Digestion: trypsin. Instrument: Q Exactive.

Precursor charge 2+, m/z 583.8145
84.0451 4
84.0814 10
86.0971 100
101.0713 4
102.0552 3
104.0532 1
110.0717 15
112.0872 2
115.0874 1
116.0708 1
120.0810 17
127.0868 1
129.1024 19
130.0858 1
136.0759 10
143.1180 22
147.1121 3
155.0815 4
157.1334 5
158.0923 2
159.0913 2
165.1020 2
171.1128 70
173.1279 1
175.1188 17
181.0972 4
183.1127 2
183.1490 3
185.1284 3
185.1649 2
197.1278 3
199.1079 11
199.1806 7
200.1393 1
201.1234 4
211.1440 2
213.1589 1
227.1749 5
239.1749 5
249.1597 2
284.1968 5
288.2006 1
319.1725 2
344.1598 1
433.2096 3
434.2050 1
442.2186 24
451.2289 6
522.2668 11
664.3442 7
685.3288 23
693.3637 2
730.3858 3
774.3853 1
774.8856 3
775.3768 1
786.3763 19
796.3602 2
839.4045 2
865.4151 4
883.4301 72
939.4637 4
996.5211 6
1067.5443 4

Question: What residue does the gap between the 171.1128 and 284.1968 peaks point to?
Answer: With a residue mass of 113.0841, leucine or isoleucine (L/I) matches the gap of 113.0840.

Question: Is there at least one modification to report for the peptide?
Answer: The answer is no.

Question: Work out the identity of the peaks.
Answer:
y1	175.1188
y3	451.2289
y4	522.2668
y5	685.3288
y6	786.3763
y7	883.4301
y7(2+)	442.2186
y8	996.5211
y9	1067.5443
b2	171.1128
b3	284.1968
y1-17	158.0923
y3-17	434.2050
y7-18	865.4151
y7-18(2+)	433.2096
a2	143.1180
internal-AL-28	157.1334
internal-PT-18	181.0972
internal-LP-28	183.1490
internal-AL	185.1284
internal-PT	199.1079
internal-LP	211.1440
E-18 immonium	84.0451
L/I immonium	86.0971
E immonium	102.0552
R-17 immonium	112.0872
F immonium	120.0810
Y immonium	136.0759

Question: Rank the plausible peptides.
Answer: VALPTYAFER 99%

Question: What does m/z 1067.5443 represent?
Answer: m/z: 1067.5443 | Ion: y9 | Description: the last 9 residues (ALPTYAFER), charge 1+

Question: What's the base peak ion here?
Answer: Assignment for m/z 86.0971: L/I immonium, i.e. the immonium ion of leucine or isoleucine.

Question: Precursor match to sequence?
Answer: Calculated m/z: 583.8139; error: +1.1 ppm.

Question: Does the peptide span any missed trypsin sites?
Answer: No site was missed.